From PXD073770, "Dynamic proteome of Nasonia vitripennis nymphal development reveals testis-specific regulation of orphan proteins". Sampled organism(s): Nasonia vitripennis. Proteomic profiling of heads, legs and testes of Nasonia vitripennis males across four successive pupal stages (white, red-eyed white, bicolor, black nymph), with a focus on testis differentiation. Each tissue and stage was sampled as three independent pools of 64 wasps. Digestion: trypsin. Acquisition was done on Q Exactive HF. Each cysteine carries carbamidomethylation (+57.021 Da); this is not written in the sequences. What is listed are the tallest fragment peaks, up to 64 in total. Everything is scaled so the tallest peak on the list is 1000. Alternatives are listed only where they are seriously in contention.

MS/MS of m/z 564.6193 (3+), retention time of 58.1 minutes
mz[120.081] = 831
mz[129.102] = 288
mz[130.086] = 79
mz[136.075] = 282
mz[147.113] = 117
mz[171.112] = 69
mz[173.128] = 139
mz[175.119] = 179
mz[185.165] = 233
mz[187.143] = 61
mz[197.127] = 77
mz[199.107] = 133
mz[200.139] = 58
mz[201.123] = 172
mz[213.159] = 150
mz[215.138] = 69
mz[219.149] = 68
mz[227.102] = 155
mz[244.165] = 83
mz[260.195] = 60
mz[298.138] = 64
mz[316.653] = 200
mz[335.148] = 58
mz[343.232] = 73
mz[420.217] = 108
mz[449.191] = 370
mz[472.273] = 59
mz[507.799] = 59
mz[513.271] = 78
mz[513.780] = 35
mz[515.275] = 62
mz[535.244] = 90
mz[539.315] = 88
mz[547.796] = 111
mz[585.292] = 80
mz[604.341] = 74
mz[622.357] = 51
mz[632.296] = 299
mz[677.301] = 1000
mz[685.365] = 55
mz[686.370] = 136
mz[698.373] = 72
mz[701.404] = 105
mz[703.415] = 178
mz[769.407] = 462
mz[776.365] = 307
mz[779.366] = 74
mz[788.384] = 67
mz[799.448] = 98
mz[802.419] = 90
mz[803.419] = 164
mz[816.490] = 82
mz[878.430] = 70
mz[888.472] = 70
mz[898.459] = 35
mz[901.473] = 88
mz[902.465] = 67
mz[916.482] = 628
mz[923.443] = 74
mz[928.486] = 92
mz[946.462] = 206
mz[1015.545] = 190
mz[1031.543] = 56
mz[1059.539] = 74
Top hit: KPAEITEFVLDNCR (0.99)
Formula: C73H118N20O24S
Error: +0.7 ppm
Explained intensity: 50%
Measured neutral mass: 1690.836 Da
Order not shown by the fragments: K1-I5, T6-E7, L10-D11
What each peak is: 120.081 imm. F, 175.119 y1, 185.165 internal VL-CO, 187.143 internal IT-CO, 197.127 internal IT-H2O, 213.159 internal VL, 215.138 internal IT, 298.138 internal PAE, 335.148 y2, 449.191 y3, 539.315 b5, 622.357 b6-H2O, 677.301 y5, 769.407 b7, 776.365 y6, 898.459 b8-H2O, 916.482 b8, 923.443 y7, 1015.545 b9